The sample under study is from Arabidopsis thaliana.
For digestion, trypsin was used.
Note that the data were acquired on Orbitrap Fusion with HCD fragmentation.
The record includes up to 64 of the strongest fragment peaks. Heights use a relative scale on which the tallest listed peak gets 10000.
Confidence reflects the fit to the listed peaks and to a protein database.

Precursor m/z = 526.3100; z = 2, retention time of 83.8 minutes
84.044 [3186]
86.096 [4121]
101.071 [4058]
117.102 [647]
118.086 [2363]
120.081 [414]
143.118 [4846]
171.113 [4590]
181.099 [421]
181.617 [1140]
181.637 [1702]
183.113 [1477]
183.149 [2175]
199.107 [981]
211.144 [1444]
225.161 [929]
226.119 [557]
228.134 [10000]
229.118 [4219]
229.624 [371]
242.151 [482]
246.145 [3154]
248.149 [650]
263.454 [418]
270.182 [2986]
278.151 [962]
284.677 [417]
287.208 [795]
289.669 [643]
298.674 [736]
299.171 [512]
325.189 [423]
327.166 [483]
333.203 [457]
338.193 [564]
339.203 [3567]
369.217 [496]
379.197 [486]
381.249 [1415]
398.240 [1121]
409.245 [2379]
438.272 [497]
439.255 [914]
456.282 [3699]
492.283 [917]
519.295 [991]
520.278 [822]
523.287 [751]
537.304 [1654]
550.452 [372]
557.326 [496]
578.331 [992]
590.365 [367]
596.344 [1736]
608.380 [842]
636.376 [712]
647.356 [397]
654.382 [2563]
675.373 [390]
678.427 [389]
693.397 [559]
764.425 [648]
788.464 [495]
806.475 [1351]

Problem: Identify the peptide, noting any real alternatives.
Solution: GIVQPTPIQV
Probability: 99%
Competing matches: -

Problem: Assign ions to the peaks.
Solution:
84.044: Imm-Q-NH3
86.096: Imm-L/I
101.071: Imm-Q
118.086: y1
143.118: a2
171.113: b2
181.099: internal PT-H2O
183.149: internal PI-CO
199.107: internal PT
211.144: internal PI
226.119: internal QP
228.134: y2-H2O
229.118: y2-NH3
242.151: internal IQ
246.145: y2
270.182: b3
325.189: internal VQP
327.166: internal QPT
339.203: internal PIQ
398.240: b4
409.245: internal PTPI
438.272: y4-H2O
439.255: y4-NH3
456.282: y4
537.304: internal PTPIQ
557.326: y5
578.331: b6-H2O
596.344: b6
636.376: y6-H2O
654.382: y6
693.397: b7
764.425: y7-H2O
788.464: b8-H2O
806.475: b8